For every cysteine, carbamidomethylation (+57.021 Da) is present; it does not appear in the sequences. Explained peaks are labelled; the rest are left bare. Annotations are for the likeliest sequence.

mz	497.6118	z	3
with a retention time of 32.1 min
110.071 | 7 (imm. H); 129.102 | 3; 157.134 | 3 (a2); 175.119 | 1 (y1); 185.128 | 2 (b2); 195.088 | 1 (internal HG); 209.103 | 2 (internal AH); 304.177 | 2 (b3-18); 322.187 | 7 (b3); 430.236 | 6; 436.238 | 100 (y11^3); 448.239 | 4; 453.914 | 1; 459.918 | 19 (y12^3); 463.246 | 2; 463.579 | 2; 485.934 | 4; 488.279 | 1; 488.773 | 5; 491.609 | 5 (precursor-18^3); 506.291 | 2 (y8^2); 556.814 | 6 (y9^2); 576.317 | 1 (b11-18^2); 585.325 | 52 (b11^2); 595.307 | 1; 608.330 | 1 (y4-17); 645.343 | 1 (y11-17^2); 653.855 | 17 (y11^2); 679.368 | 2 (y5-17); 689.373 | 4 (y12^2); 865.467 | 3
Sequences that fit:
1. LAHGTTTLAFRFR [0.99]
Chemical formula: C68H107N21O17
Bond coverage: 7 of 12
Observed mass: 1489.814 Da

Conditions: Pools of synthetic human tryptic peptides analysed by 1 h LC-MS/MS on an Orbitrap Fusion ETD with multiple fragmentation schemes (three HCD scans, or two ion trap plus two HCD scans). Sample conditions: run type: standard. The method of fragmentation was HCD. The peptides are synthetic standards.